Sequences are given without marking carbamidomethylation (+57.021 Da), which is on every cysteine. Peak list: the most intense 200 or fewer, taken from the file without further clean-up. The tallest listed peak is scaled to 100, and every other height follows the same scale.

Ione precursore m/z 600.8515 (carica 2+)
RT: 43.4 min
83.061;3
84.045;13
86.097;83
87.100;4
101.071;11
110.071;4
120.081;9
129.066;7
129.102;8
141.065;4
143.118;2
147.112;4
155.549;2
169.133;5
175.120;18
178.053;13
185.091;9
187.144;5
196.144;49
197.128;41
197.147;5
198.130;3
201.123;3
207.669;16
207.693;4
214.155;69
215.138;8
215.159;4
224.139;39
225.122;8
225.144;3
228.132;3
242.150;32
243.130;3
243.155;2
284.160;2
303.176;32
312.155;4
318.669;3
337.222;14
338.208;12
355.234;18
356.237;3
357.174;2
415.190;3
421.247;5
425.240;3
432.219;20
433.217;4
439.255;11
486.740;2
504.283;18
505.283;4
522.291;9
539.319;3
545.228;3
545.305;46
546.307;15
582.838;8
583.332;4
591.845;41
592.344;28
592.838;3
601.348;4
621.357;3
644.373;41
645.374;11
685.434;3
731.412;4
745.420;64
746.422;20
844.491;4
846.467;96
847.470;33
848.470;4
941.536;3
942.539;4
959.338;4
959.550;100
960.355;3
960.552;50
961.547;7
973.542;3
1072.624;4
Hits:
  QLLTTVIEGAR: 0.99
Formula: C52H93N15O17; Calculated mass: 1199.6874 Da; Explained intensity: 80%; Bonds covered: 9 of 10; Protein match: Vitamin-B12 independent methionine synthase (RAM_08470, A0A9R0U712); Location: 184-194; Organism: Amycolatopsis mediterranei
Fragment matches: 959.55 -> y9+, 846.47 -> y8+, 86.10 -> imm(L/I), 214.16 -> a2+, 745.42 -> y7+, 960.55 -> y9+ M+1, 545.31 -> y5+, 644.37 -> y6+, 197.13 -> int LT-H2O, 591.85 -> precursor-H2O++, 224.14 -> b2-H2O+, 847.47 -> y8+ M+1, 242.15 -> b2+, 303.18 -> y3+, 592.34 -> precursor-H2O++ M+1, 746.42 -> y7+ M+1, 432.22 -> y4+, 355.23 -> b3+, 175.12 -> y1+, 546.31 -> y5+ M+1, 337.22 -> b3-H2O+, 84.05 -> imm(E-H2O), 338.21 -> b3-NH3+, 439.26 -> b4-NH3+, 101.07 -> a1+, 645.37 -> y6+ M+1, 225.12 -> b2-NH3+, 215.14 -> int LT, 129.07 -> int GA, 187.14 -> int LT-CO, 1072.62 -> y10+, 87.10 -> imm(L/I) M+1, 215.16 -> a2+ M+1, 848.47 -> y8+ M+2, 539.32 -> b5-H2O+, 201.12 -> int TV, 415.19 -> y4-NH3+, 198.13 -> int LT-H2O M+1, 225.14 -> b2-H2O+ M+1, 356.24 -> b3+ M+1, 941.54 -> y9-H2O+, 243.16 -> b2+ M+1

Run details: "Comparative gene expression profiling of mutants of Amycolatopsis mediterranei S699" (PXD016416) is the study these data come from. Taxonomy: Amycolatopsis mediterranei S699. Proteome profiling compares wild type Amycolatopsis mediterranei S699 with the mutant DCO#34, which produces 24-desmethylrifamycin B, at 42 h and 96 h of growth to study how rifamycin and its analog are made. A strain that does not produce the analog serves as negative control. Sample conditions: material: cells. For digestion, trypsin was used. The measurements were made on Q Exactive.